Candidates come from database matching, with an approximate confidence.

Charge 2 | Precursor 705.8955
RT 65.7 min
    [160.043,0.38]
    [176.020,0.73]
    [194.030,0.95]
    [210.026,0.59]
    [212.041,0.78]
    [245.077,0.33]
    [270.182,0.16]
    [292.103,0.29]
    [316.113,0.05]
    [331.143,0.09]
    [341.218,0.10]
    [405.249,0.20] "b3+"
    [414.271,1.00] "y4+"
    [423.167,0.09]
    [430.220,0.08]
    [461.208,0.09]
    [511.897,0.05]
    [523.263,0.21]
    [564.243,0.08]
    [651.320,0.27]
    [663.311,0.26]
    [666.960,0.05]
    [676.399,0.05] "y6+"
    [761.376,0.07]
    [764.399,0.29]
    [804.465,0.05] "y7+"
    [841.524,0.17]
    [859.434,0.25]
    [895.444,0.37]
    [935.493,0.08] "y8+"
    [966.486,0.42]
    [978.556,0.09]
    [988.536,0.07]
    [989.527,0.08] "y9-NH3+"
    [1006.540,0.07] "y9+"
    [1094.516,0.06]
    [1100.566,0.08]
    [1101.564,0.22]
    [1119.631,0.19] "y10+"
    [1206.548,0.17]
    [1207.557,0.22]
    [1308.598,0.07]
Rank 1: YKLAMQYVPAVK (near certain)
Modifications: none
Elemental formula: C67H107N15O16S
Theoretical neutral mass: 1409.7741 Da
Explained intensity: 18%
Backbone bonds with an ion: 6 of 11
From protein: Plasma protease C1 inhibitor (LOC106602690, A0A1S3RGH0)
Residues: 442-453
Species: Salmo salar
Neutral mass: 1409.776 Da
Order taken from the database: Y1-K2, Y7-V8, P9-K12

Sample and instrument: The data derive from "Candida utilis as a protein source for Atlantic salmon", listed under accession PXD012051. Source organism: Salmo salar. Proteins were proteolysed with trypsin. Tandem mass spectra were obtained on Q Exactive.